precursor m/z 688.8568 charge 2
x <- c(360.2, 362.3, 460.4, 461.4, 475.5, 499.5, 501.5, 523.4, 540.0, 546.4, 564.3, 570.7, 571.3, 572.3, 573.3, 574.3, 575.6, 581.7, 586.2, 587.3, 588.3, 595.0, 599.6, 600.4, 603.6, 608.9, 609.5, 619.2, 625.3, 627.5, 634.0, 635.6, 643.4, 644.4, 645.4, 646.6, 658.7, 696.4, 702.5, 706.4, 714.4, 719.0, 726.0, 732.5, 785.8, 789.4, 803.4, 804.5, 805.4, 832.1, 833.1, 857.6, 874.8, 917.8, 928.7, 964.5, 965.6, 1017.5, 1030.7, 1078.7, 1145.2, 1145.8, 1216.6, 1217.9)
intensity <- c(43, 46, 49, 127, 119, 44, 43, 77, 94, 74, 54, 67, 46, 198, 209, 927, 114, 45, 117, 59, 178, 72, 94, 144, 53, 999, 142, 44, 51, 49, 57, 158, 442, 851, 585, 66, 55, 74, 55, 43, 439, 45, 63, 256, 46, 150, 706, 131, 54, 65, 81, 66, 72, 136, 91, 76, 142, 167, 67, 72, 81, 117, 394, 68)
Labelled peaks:
m/z 360.2: b3
m/z 460.4: y5
m/z 475.5: b4
m/z 546.4: a5
m/z 571.3: y6-NH3
m/z 574.3: b5
m/z 588.3: y6
m/z 627.5: b6-H2O
m/z 702.5: b7
m/z 732.5: y8
m/z 789.4: b8
m/z 803.4: y9
m/z 804.5: y9 isotope
m/z 917.8: b9
m/z 1017.5: y11
m/z 1030.7: b10
m/z 1145.8: b11
m/z 1216.6: b12
First choice: FVIDVAGSQLDAAA (confidence 0.99)
PTMs: none | Chemical formula: C61H97N15O21 | Precursor error: +0.5 ppm | Backbone bonds with an ion: 10 of 13 | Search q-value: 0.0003 | From protein: cinnamyl-alcohol dehydrogenase (LOC123121468, A0A3B6MSU8) | Protein positions: 343-356

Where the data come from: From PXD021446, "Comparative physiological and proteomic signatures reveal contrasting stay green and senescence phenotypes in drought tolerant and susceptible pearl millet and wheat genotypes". Species in the dataset: Triticum aestivum and [Pennisetum] glaucum subsp. monodii. Sample conditions: extract: total protein, SDS-PAGE pre-fractionated, in-gel tryptic digest. Proteolytic enzyme: trypsin. Fragmentation was carried out by CID, with LTQ Orbitrap Elite as the instrument. The fragment scans are low resolution (about ±0.5 m/z).